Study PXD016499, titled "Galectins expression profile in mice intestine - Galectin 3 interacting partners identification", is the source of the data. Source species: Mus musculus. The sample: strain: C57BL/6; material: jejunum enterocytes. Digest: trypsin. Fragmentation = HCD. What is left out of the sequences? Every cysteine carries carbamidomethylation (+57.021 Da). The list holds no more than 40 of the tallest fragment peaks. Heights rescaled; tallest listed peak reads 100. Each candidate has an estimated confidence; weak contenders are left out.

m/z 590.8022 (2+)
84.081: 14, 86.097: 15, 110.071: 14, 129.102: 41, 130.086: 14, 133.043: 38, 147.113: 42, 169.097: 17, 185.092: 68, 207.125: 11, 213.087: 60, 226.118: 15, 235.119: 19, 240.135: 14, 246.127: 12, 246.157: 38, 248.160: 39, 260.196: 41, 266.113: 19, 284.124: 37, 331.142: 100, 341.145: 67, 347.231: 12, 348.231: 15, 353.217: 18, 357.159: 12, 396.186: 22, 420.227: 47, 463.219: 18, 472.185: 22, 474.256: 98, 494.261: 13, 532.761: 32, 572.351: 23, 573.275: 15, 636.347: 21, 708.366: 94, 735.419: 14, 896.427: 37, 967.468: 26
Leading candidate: TGDTAVFKDAR, high
Formula: C50H81N15O18
Calculated monoisotopic mass: 1179.5884 Da
Intensity explained: 7%
Bond coverage: 3 of 10
Species: Mus musculus
Observed mass: 1179.590 Da
Explained peaks:
84.081: 14 Imm-K-NH3, 86.097: 15 ?, 110.071: 14 ?, 129.102: 41 ?, 130.086: 14 ?, 133.043: 38 ?, 147.113: 42 ?, 169.097: 17 ?, 185.092: 68 ?, 207.125: 11 ?, 213.087: 60 ?, 226.118: 15 ?, 235.119: 19 ?, 240.135: 14 ?, 246.127: 12 ?, 246.157: 38 y2, 248.160: 39 ?, 260.196: 41 ?, 266.113: 19 ?, 284.124: 37 ?, 331.142: 100 ?, 341.145: 67 ?, 347.231: 12 ?, 348.231: 15 ?, 353.217: 18 ?, 357.159: 12 ?, 396.186: 22 ?, 420.227: 47 ?, 463.219: 18 ?, 472.185: 22 ?, 474.256: 98 ?, 494.261: 13 ?, 532.761: 32 ?, 572.351: 23 ?, 573.275: 15 ?, 636.347: 21 y5, 708.366: 94 ?, 735.419: 14 y6, 896.427: 37 ?, 967.468: 26 ?
Further peaks fit a co-eluting peptide: DPAGMPHPETK, 2+, precursor 590.28. Ions: 147.11 = y1, 213.09 = b2, 248.16 = y2, 284.12 = b3, 341.15 = b4, 472.19 = b5, 474.26 = y4, 708.37 = y6, 896.43 = y8, 967.47 = y9